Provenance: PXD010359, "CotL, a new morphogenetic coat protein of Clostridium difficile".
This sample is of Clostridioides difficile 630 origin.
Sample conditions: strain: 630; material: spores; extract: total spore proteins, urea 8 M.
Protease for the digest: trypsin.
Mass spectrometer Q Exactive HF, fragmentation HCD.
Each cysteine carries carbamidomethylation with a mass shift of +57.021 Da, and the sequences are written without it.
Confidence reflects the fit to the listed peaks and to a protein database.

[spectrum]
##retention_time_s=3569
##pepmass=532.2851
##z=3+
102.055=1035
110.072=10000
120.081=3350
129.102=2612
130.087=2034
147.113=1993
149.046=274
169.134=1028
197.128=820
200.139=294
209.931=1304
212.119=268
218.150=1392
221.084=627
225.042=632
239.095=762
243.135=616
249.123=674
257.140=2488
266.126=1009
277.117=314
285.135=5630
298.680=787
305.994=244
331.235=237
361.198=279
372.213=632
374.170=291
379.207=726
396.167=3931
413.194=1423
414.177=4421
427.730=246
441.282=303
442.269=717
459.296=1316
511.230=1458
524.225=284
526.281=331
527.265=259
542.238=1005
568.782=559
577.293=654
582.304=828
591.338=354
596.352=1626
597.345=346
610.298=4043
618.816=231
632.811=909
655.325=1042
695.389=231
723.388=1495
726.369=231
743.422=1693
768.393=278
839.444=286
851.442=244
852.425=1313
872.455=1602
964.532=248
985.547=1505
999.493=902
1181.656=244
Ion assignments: {"y1 +K": 147.113, "y2 +A": 218.150, "y3 +I": 331.235, "y4 +Q": 459.296, "y5 +H": 596.352, "y5²⁺": 298.680, "y6 +F": 743.422, "y6²⁺": 372.213, "y8 +LE": 985.547, "y10²⁺ +PV": 591.338, "b2 +HF": 285.135, "b3 +E": 414.177, "b4 +P": 511.230, "b5 +V": 610.298, "b6 +L": 723.388, "b7 +E": 852.425, "b8 +F": 999.493, "b9²⁺ +H": 568.782, "b10²⁺ +Q": 632.811, "y1-H2O": 129.102, "y1-NH3": 130.087, "y2-H2O": 200.139, "y4-H2O": 441.282, "y4-NH3": 442.269, "y7-H2O²⁺": 427.730, "b3-H2O": 396.167, "a2": 257.140, "a5": 582.304, "a6": 695.389, "parent-H2O³⁺": 526.281, "internal-PV-CO": 169.134, "internal-PV": 197.128, "internal-LE": 243.135, "internal-FE-CO": 249.123, "internal-HQ": 266.126, "internal-FE": 277.117, "internal-FEP": 374.170, "internal-HQI": 379.207, "internal-FHQ": 413.194, "internal-LEFH": 527.265, "internal-EFHQ": 542.238, "imm(E)": 102.055, "imm(H)": 110.072, "imm(F)": 120.081}
Assignment: HFEPVLEFHQIAK - 99%
Mods: none; Theoretical neutral mass: 1593.8304 Da; Mass error: +1.9 ppm; Explained intensity: 87%; Bond coverage: 11 of 12; Protein match: GTP cyclohydrolase 1 type 2 homolog (CD630_06720, Q189L6); Location: 204-216; Taxon: Clostridioides difficile; Measured neutral mass: 1593.833 Da; Order not fixed by the main ion series: H1-F2